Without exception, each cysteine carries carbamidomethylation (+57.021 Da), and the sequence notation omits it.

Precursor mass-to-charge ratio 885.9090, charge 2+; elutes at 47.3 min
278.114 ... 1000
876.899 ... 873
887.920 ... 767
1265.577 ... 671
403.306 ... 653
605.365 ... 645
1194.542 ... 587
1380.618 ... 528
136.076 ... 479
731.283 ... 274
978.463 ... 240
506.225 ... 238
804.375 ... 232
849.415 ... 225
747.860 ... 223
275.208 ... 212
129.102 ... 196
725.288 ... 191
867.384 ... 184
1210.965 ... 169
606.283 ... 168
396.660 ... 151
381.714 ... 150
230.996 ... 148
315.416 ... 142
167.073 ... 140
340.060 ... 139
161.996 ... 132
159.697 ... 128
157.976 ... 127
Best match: YNLDASEEEDSN(deam)KKK
Estimated probability: 0.99
Calculated mass: 1769.7956 Da
Error: +4.5 ppm
Bond coverage: 10 of 14
Fragment annotation:
278.114 ... 1000 "b(2)"
876.899 ... 873 "prec-H2O^2"
887.920 ... 767 "n/a"
1265.577 ... 671 "y(11)"
403.306 ... 653 "y(3)"
605.365 ... 645 "y(5)"
1194.542 ... 587 "y(10)"
1380.618 ... 528 "y(12)"
136.076 ... 479 "immonium Y"
731.283 ... 274 "n/a"
978.463 ... 240 "y(8)"
506.225 ... 238 "b(4)"
804.375 ... 232 "y(14)^2"
849.415 ... 225 "y(7)"
747.860 ... 223 "n/a"
275.208 ... 212 "y(2)"
129.102 ... 196 "y(1)-H2O"
725.288 ... 191 "n/a"
867.384 ... 184 "n/a"
1210.965 ... 169 "n/a"
606.283 ... 168 "n/a"
396.660 ... 151 "n/a"
381.714 ... 150 "n/a"
230.996 ... 148 "n/a"
315.416 ... 142 "n/a"
167.073 ... 140 "n/a"
340.060 ... 139 "n/a"
161.996 ... 132 "n/a"
159.697 ... 128 "n/a"
157.976 ... 127 "n/a"

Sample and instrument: In terms of species, the sample is from Homo sapiens. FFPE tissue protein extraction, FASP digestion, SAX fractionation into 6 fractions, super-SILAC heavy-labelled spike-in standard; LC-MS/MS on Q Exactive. The sample: material: prostate tissue, FFPE radical prostatectomy; extract: whole cell protein extract, FASP digest; method: super-SILAC spike-in, SAX fractionation, Q Exactive. Proteins were subjected to digestion with trypsin. Peptides were fragmented with HCD.